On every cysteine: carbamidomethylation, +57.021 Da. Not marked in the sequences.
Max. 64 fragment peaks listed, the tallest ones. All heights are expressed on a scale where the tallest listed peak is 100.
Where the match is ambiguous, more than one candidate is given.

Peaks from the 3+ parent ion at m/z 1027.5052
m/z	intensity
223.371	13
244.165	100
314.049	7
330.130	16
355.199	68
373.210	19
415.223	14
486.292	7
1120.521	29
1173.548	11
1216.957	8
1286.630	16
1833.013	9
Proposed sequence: VDDIKPENFDLIFTALESDDAM(+15.99)VIEPK
Certainty: 90%
Other candidates: none in contention
Mods: oxidation on M22
Monoisotopic mass: 3079.4948 Da
Bond coverage: 7 of 26
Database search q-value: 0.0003
From protein: aspartate-semialdehyde dehydrogenase (asd, A0A060HJF8)
Protein's organism: Nitrososphaera viennensis
Precursor neutral mass: 3079.494 Da
Fragment assignments: {"y(2)": 244.165, "y(3)-18": 355.199, "y(10)": 1120.521, "y(3)": 373.210, "b(11)": 1286.630, "b(3)": 330.130, "int. TALE": 415.223, "b(10)": 1173.548, "y(4)": 486.292}

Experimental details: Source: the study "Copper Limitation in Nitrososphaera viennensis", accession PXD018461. The biological source of the sample is Nitrososphaera viennensis EN76. Sample conditions: strain: EN76; material: cells; treatment: copper limitation (TETA chelator); time: 13 days; extract: TRIzol protein extract. Cleaved with trypsin. MS/MS acquired on Q Exactive Plus. Fragment peaks have been charge-reduced to 1+ wherever their charge could be determined.